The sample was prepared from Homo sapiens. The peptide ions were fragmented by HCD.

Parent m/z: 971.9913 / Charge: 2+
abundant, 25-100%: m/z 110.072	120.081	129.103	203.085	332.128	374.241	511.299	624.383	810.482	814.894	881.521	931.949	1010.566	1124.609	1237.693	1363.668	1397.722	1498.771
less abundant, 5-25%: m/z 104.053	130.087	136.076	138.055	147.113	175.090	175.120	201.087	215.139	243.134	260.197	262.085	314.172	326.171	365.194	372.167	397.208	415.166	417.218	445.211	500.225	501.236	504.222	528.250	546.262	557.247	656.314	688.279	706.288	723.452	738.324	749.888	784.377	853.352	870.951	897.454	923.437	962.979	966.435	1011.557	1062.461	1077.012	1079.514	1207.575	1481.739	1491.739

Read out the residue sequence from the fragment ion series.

Neutral precursor mass: 1941.968 Da, from m/z 971.9913 at charge 2+.

y ions: C-terminus first, starting mass water plus a proton (19.018):
y1 147.113: +128.095 = K
y2 260.197: +113.084 = L/I
y3 374.241: +114.044 = N
y4 511.299: +137.058 = H
y5 624.383: +113.084 = L/I
y6 723.452: +99.069 = V
y7 810.482: +87.030 = S
y8 881.521: +71.039 = A
y9 1010.566: +129.045 = E
y10 1124.609: +114.043 = N
y11 1237.693: +113.084 = L/I
y12 1397.722: +160.029 = C(+57.02)
y13 1498.771: +101.049 = T
MH+ exceeds the last y ion by 444.20, corresponding to a stretch of undetermined residues

Beginning at a proton (1.007), read the b ions from the N-terminus:
b2 203.085: +202.078 = possibly A + M, or D + S, or T + T (order not shown)
b3 332.128: +129.043 = E
b4 445.211: +113.083 = L/I
b5 546.262: +101.051 = T
b6 706.288: +160.026 = C(+57.02)
b(n) 1062.461: +356.173 = a stretch of undetermined residues

Result: [202.078]ELTC[+57.0215]LNEASVLHNLK, incomplete where a mass is shown. L is written for L/I.

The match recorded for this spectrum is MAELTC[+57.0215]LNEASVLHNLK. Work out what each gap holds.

- MA: calculated 202.078, observed 202.078
Whole peptide: calculated 1941.965 Da, measured 1941.968.

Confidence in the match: 0.99
Annotation: 332.128 (b3), 1124.609 (y10), 203.085 (b2), 511.299 (y4), 1498.771 (y13), 1397.722 (y12), 1237.693 (y11), 374.241 (y3), 624.383 (y5), 881.521 (y8), 810.482 (y7), 110.072 (Imm-H), 129.103 (y1-H2O), 1010.566 (y9), 445.211 (b4), 175.090 (a2), 147.113 (y1), 749.888 (y13^2+), 314.172 (internal AEL), 201.087 (internal AE), 546.262 (b5), 130.087 (y1-NH3), 1062.461 (b9), 688.279 (b6-H2O), 528.250 (b5-H2O), 1481.739 (y13-NH3), 417.218 (a4), 723.452 (y6), 870.951 (y15^2+), 706.288 (b6), 215.139 (internal LT), 962.979 (prec-H2O^2+), 262.085 (internal TC[+57.0215]), 365.194 (internal LHN), 243.134 (internal EL), 260.197 (y2), 104.053 (Imm-M)